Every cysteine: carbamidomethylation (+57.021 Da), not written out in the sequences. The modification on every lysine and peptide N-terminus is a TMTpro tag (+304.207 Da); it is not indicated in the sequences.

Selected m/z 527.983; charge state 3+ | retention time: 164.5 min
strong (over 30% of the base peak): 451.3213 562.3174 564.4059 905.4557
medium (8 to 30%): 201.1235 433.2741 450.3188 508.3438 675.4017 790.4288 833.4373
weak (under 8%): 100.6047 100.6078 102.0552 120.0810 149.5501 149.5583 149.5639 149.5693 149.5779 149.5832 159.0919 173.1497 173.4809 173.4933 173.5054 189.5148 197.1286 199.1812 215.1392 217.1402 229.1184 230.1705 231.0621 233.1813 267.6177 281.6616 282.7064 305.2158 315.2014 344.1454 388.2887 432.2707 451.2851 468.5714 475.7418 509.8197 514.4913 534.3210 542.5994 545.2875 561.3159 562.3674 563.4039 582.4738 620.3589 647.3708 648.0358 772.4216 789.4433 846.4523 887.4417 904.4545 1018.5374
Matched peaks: 451.3213 [y1], 564.4059 [y2], 282.7064 [y2 2+], 433.2741 [b1], 562.3174 [b2], 675.4017 [b3], 790.4288 [b4], 905.4557 [b5], 1018.5374 [b6], 545.2875 [b2-NH3], 772.4216 [b4-H2O], 887.4417 [b5-H2O], 534.3210 [a2], 201.1235 [internal LD-CO], 229.1184 [internal LD], 231.0621 [internal DD], 344.1454 [internal LDD], 102.0552 [imm E], 305.2158 [cleaved tag]
Possible peptides:
1. QELDDILK (near certain, 99%)
PTMs: only the fixed ones; Chemical formula: C58[13C]14H122N12[15N]4O22; Calculated mass: 1580.9271 Da; Matched intensity: 72%; Bonds covered: 7 of 7; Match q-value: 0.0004

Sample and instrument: The specimen is from Mus musculus. For digestion, trypsin was used. Spectra were recorded on Orbitrap Fusion using HCD fragmentation.